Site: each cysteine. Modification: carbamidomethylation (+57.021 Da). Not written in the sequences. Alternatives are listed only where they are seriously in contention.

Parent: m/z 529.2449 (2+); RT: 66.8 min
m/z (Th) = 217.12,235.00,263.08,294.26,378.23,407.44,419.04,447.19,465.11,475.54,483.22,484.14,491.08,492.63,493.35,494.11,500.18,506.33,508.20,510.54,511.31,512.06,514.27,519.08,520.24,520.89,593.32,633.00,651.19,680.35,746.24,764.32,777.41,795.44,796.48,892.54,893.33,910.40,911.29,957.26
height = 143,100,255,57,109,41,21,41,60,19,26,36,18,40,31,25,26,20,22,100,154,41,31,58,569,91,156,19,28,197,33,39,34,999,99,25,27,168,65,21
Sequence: FDDSGEIFK
ID confidence: 0.99
Modified residues: none
Elemental formula: C48H68N10O17
Theoretical neutral mass: 1056.4764 Da
Precursor error: -1.1 ppm
Matched intensity: 73%
Bonds covered: 6 of 8
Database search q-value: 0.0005
Source protein: E3 ubiquitin-protein ligase listerin (RKR1, Q04781)
Residues: 636-644
Residues the ladder does not order: G5-E6, F8-K9
Annotated peaks:
235.00	a2
263.08	b2
294.26	y2
378.23	b3
447.19	b4-H2O
465.11	b4
520.24	precursor-H2O++
593.32	y5
651.19	b6
680.35	y6
746.24	b7-H2O
764.32	b7
777.41	y7-H2O
795.44	y7
796.48	y7 isotope
892.54	y8-H2O
910.40	y8

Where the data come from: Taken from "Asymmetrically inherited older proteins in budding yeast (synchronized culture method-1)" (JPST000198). The sample analysed here came from Saccharomyces cerevisiae. Sample details: material: daughter cells; treatment: alpha-factor synchronization; time: one cell cycle after G1 release; fraction: fraction 1. For digestion, trypsin was used. Instrument | LTQ Orbitrap. The fragment scans are low resolution (about ±0.5 m/z).